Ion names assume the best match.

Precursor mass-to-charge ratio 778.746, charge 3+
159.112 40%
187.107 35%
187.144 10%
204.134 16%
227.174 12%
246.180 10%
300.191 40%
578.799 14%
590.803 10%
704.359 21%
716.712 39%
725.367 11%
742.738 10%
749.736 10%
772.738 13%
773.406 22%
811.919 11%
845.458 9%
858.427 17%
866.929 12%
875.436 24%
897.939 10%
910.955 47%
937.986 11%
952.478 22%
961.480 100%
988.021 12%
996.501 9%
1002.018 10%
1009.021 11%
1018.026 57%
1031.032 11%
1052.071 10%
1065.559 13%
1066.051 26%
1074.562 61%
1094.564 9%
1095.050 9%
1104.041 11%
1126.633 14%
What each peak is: a2 159.112, b2 187.107, y2 204.134, internal LL 227.174, b3 300.191, y8 704.359, y21+++ 716.712, y22+++ 749.736, parent-H2O+++ 772.738, y17-NH3++ 866.929, y17++ 875.436, y18++ 910.955, y19-H2O++ 952.478, y19++ 961.480, y20-H2O++ 1009.021, y20++ 1018.026, y21-H2O++ 1065.559, y21-NH3++ 1066.051, y21++ 1074.562, y12 1126.633
Suggested sequence: SVLLTAQELQSPVILGVSEGAGK, carrying a calcium ion in place of two protons (+37.947 Da) at an undetermined site
Match probability: 40%
Next best: other (60%)
Observed mass: 2333.216 Da

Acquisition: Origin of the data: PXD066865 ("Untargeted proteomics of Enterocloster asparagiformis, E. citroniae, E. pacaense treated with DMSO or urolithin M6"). The sample: material: cell lysate; treatment: vehicle (DMSO); time: 4 h. Proteins were digested with trypsin. Run on Orbitrap Fusion.